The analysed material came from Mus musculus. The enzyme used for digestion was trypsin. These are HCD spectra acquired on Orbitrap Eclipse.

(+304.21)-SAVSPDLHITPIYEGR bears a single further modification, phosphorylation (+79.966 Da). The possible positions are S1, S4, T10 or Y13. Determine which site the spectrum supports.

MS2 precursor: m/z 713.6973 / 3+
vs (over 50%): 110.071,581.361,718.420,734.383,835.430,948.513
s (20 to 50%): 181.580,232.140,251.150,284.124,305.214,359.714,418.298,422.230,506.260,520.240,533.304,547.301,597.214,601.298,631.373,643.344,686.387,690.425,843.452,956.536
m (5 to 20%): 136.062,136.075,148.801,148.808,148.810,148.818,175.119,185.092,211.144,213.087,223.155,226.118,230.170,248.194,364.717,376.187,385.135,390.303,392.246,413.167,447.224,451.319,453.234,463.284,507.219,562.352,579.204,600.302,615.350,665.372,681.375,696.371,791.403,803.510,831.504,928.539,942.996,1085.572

The peptide is (+304.21)-SAVS(+79.97)PDLHITPIYEGR, with the modification on S4. Evidence: b1 at 392.246, b2 at 463.284 and b3 at 562.352. Fits S4. Does not fit S1. Localization to S4 is in line with y7 at 835.430, y8 at 948.513 and y9 at 1085.572; localization to T10 is not. The ion evidence from y6 at 734.383, y7 at 835.430 and y8 at 948.513 matches a modified S4 and not a modification on Y13.

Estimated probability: 99%
Peak labels: 110.07 Imm-H; 835.43 y7; 948.51 y8; 734.38 y6; 956.54 b7-H3PO4; 843.45 b6-H3PO4; 631.37 b4-H3PO4; 305.21 cleaved tag; 547.30 b8-H3PO4(2+); 232.14 y2; 1085.57 y9; 175.12 y1; 392.25 b1; 463.28 b2; 562.35 b3; 507.22 y4-NH3; 136.08 Imm-Y